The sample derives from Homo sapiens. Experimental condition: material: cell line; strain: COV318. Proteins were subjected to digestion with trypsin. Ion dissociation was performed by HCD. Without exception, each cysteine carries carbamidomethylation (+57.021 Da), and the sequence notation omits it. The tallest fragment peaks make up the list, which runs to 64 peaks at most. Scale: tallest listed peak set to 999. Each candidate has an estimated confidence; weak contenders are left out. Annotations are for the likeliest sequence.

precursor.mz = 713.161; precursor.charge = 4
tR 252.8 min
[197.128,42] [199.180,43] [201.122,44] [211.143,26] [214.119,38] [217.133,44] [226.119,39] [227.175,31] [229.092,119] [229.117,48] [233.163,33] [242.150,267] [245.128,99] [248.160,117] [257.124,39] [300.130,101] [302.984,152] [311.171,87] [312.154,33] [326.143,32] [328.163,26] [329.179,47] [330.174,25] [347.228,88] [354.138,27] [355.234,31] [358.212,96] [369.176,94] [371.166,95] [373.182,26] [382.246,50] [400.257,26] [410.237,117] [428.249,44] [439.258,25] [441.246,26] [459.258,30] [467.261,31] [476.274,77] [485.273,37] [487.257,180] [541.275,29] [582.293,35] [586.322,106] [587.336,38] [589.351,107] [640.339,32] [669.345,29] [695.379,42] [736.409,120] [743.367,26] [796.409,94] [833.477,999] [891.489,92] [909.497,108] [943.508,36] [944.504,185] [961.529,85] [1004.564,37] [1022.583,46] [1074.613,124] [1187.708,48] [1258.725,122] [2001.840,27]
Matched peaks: PV internal (197.128), LL-CO internal (199.180), VT internal (201.122), VN internal (214.119), PF-CO internal (217.133), QP internal (226.119), LL internal (227.175), NN internal (229.092), DL internal (229.117), b3 (242.150), PF internal (245.128), y2 (248.160), NAA internal (257.124), NNA internal (300.130), b4-H2O (311.171), PVD internal (312.154), VNN internal (328.163), b4 (329.179), y3 (347.228), LLQ internal (355.234), PFL internal (358.212), GPVD internal (369.176), NNAA internal (371.166), QPF internal (373.182), b5-H2O (410.237), b5 (428.249), LVNN internal (441.246), b6-H2O (467.261), y4 (476.274), b6 (485.273), PFLEV internal (586.322), y5 (589.351), b9 (796.409), y7 (833.477), b10-H2O (891.489), b10 (909.497), y8-H2O (943.508), y8-NH3 (944.504), y8 (961.529), b11-H2O (1004.564), b11 (1022.583), y9 (1074.613), y10 (1187.708), y11 (1258.725)
Peptide: ALGSVGPVDLLVNNAAVALLQPFLEVTK with an M+1 precursor (prob. 0.85); another sequence or form (prob. 0.15)
Matched intensity: 81%; Bonds covered: 16 of 27; Source protein: L-xylulose reductase (DCXR, Q7Z4W1); Location: 70-97; Organism: Homo sapiens